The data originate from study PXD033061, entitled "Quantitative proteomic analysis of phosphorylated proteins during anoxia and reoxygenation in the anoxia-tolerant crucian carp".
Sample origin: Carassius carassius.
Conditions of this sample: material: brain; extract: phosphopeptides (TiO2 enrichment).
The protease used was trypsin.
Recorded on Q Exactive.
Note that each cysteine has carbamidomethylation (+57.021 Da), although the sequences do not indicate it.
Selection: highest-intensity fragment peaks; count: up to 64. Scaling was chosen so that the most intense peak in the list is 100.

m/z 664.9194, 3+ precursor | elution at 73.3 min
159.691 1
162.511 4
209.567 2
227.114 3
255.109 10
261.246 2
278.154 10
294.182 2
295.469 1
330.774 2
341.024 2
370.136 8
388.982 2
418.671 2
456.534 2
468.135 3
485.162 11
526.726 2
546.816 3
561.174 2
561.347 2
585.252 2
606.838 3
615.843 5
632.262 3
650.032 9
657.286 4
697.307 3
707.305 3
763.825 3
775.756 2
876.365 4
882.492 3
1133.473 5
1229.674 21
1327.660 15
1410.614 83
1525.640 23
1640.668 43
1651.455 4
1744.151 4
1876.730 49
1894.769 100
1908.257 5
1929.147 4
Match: GS(+79.97)QDDPFNMDRDQEMK
Confidence: probable
Not ruled out: none
Modifications: phosphorylation on S2
Molecular formula: C76H118N23O34PS2
Calculated mass: 1991.7391 Da
Precursor error: -1.3 ppm
Cleavages seen: 6 of 15
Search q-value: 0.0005
Source protein: Transmembrane protein 163-like (LOC113108571, A0A6P6Q1V4)
Protein positions: 44-59
Observed mass: 1991.736 Da
Residues the ladder does not order: G1-Q3, F7-N8, M9-E14, M15-K16
Labelled peaks: [(1410.614, "y11"), (1640.668, "y13"), (1525.640, "y12"), (485.162, "b5-98"), (255.109, "b3-98"), (278.154, "y2"), (370.136, "b4-98"), (657.286, "y10^2+"), (632.262, "prec-98^3+"), (526.726, "y8^2+")]